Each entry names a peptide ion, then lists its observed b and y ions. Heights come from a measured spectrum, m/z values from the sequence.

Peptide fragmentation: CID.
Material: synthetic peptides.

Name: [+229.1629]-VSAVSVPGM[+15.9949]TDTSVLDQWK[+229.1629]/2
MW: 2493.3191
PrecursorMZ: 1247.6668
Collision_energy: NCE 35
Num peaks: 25
376.276 4 y1
416.271 7 b2
487.308 15 b3
562.355 4 y2
586.376 22 b4
673.408 30 b5
690.414 20 y3
772.477 39 b6
805.441 4 y4
861.932 4 y13^2+
918.525 7 y5
1017.593 2 y6
1073.586 4 b9
1104.625 4 y7
1205.673 22 y8
1289.661 9 b11
1320.700 4 y9
1421.747 7 y10
1576.809 4 b14
1625.804 4 y12
1689.893 2 b15
1722.857 100 y13
1804.920 11 b16
1821.925 2 y14
1908.957 9 y15

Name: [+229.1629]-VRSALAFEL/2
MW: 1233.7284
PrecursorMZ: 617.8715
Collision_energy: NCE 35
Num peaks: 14
378.750 2 b5^2+
408.213 1 y3
414.269 8 b6^2+
479.250 1 y4
485.340 1 b2
487.803 24 b7^2+
552.324 100 b8^2+
572.372 1 b3
643.409 1 b4
756.493 5 b5
827.530 15 b6
906.504 1 y8
974.598 12 b7
1103.641 4 b8

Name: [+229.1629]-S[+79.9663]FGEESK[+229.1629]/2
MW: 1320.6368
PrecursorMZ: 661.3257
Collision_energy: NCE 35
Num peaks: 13
376.276 39 y1
389.711 1 y5^2+
397.169 39 b1
463.308 82 y2
544.237 9 b2
592.350 64 y3
601.258 16 b3
721.393 17 y4
730.301 37 b4
778.414 58 y5
859.344 38 b5
925.483 100 y6
946.376 4 b6

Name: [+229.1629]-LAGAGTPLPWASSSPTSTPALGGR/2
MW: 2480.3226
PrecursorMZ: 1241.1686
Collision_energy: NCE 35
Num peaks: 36
402.246 1 y4
414.291 10 b2
471.313 12 b3
542.350 17 b4
570.336 23 y6
599.371 22 b5
671.383 7 y7
700.419 52 b6
758.416 6 y8
786.394 3 y16^2+
797.472 2 b7
859.463 2 y9
891.463 2 y18^2+
910.556 54 b8
941.987 1 y19^2+
956.516 32 y10
1007.609 2 b9
1043.548 14 y11
1070.045 1 y23^2+
1130.580 13 y12
1193.688 15 b10
1217.612 23 y13
1264.725 13 b11
1288.649 25 y14
1351.757 7 b12
1438.789 5 b13
1474.729 6 y15
1525.821 13 b14
1571.781 100 y16
1684.865 4 y17
1723.922 3 b16
1781.918 83 y18
1810.954 4 b17
1882.966 7 y19
1912.001 12 b18
1939.987 14 y20

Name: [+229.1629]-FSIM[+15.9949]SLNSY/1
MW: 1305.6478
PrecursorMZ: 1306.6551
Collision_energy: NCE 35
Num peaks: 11
377.239 8 b1
464.271 30 b2
577.355 59 b3
724.390 32 b4
730.308 2 y6
811.422 39 b5
843.392 2 y7
924.506 73 b6
930.424 4 y8
1038.549 88 b7
1125.581 100 b8

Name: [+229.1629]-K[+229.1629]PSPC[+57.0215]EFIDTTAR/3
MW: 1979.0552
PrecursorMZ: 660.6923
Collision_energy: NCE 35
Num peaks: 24
294.218 9 b1^2+
342.744 1 b2^2+
386.260 10 b3^2+
448.251 46 y4
514.802 6 b5^2+
563.278 8 y5
579.323 31 b6^2+
587.428 22 b1
605.282 8 y10^2+
648.798 3 y11^2+
652.857 12 b7^2+
676.362 6 y6
697.324 3 y12^2+
709.399 17 b8^2+
766.913 100 b9^2+
771.513 4 b3
817.437 5 b10^2+
823.431 11 y7
868.566 3 b4
903.479 5 b12^2+
952.473 6 y8
1112.504 3 y9
1209.557 6 y10
1393.642 12 y12

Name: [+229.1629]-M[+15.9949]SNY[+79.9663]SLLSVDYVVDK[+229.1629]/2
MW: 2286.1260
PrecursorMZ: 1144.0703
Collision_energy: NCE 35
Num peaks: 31
376.276 64 y1
377.206 13 b1
491.303 22 y2
578.281 5 b3
590.371 31 y3
689.440 13 y4
690.403 4 y10^2+
821.310 7 b4
852.503 100 y5
855.434 3 y12^2+
908.342 6 b5
912.455 5 y13^2+
955.971 6 y14^2+
967.530 42 y6
1021.426 17 b6
1066.598 27 y7
1134.510 19 b7
1153.630 38 y8
1221.542 4 b8
1266.714 21 y9
1320.611 6 b9
1379.798 7 y10
1435.638 45 b10
1466.830 7 y11
1598.701 10 b11
1697.770 12 b12
1709.860 5 y12
1796.838 8 b13
1823.903 5 y13
1910.935 10 y14
1911.865 36 b14

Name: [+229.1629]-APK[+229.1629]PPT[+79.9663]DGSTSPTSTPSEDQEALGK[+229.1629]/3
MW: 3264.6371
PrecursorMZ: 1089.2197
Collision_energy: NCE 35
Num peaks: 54
376.276 6 y1
378.263 8 b3^2+
433.297 17 y2
546.381 11 y3
565.822 1 b6^2+
603.314 2 y9^2+
617.418 18 y4
623.336 33 b7^2+
651.847 18 b8^2+
695.363 2 b9^2+
702.364 3 y11^2+
745.880 2 y12^2+
746.461 10 y5
755.518 44 b3
789.402 3 b11^2+
837.929 3 b12^2+
844.931 14 y14^2+
852.571 4 b4
874.520 33 y6
888.447 5 y15^2+
931.969 2 b14^2+
938.971 3 y16^2+
949.624 1 b5
982.487 3 y17^2+
989.547 18 y7
1010.997 2 y18^2+
1031.019 6 b16^2+
1068.511 5 y19^2+
1074.535 2 b17^2+
1118.589 5 y8
1130.638 2 b6
1139.056 6 b18^2+
1159.018 1 y20^2+
1196.570 8 b19^2+
1205.621 6 y9
1207.544 11 y21^2+
1245.664 5 b7
1256.070 14 y22^2+
1260.599 1 b20^2+
1302.686 100 b8
1325.120 6 b21^2+
1360.639 6 b22^2+
1389.718 1 b9
1403.722 16 y11
1417.181 6 b23^2+
1434.699 26 y23^2+
1445.692 3 b24^2+
1483.226 5 y24^2+
1490.754 10 y12
1591.801 4 y13
1688.854 19 y14
1775.898 5 b13
1876.934 2 y16
1963.978 1 b15

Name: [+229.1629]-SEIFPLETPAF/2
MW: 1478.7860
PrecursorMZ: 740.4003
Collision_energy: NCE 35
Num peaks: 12
237.123 2 y2
334.176 49 y3
435.224 36 y4
446.245 1 b2
559.329 9 b3
564.266 8 y5
706.397 41 b4
774.403 34 y7
916.534 15 b6
921.472 8 y8
1045.577 59 b7
1146.624 100 b8

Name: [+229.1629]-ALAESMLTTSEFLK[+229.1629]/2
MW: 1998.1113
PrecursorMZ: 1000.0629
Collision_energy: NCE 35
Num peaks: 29
301.207 24 b1
376.276 52 y1
414.291 53 b2
485.328 54 b3
489.360 28 y2
584.345 1 y8^2+
614.371 89 b4
636.428 60 y3
701.403 82 b5
765.471 22 y4
793.421 2 y12^2+
832.444 88 b6
849.963 1 y13^2+
852.503 50 y5
945.528 84 b7
953.551 70 y6
1046.575 33 b8
1054.598 100 y7
1147.623 14 b9
1167.682 91 y8
1234.655 7 b10
1298.723 55 y9
1363.698 29 b11
1385.755 81 y10
1510.766 26 b12
1514.797 38 y11
1585.834 40 y12
1623.850 27 b13
1698.919 23 y13

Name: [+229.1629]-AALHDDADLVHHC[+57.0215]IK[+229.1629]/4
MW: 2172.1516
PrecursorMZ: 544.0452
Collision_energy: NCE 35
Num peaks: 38
301.207 3 b1
311.697 34 b4^2+
325.199 4 y3^2+
369.211 48 b5^2+
372.244 13 b2
376.276 38 y1
393.728 98 y4^2+
426.724 57 b6^2+
441.246 1 y9^3+
462.243 48 b7^2+
463.244 11 b11^3+
485.328 82 b3
489.360 34 y2
508.930 35 b12^3+
511.792 15 y6^2+
517.931 13 y11^3+
519.756 58 b8^2+
562.274 38 b13^3+
563.617 23 y12^3+
568.334 50 y7^2+
576.298 38 b9^2+
599.968 6 b14^3+
601.312 5 y13^3+
622.387 2 b4
625.833 53 b10^2+
649.390 57 y3
661.366 40 y9^2+
694.362 66 b11^2+
718.880 40 y10^2+
737.414 4 b5
762.891 3 b12^2+
776.393 100 y11^2+
786.449 9 y4
844.922 3 y12^2+
923.478 3 b7
1038.505 2 b8
1151.589 1 b9
1250.658 10 b10

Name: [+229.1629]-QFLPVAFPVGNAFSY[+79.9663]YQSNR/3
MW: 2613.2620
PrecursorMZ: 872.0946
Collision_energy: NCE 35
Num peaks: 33
289.162 3 y2
358.229 3 b1
376.194 22 y3
504.252 11 y4
505.297 8 b2
572.727 3 y8^2+
608.245 2 y9^2+
618.381 27 b3
665.267 3 y10^2+
667.316 25 y5
693.777 10 y11^2+
715.434 3 b4
743.312 5 y12^2+
791.838 54 y13^2+
814.502 25 b5
885.540 38 b6
900.891 5 y15^2+
910.345 16 y6
997.378 30 y7
998.951 8 y17^2+
1032.608 100 b7
1055.493 5 y18^2+
1129.661 2 b8
1144.446 52 y8
1215.483 10 y9
1228.729 14 b9
1285.751 5 b10
1329.526 5 y10
1386.547 6 y11
1399.794 2 b11
1470.831 3 b12
1485.616 3 y12
1582.669 5 y13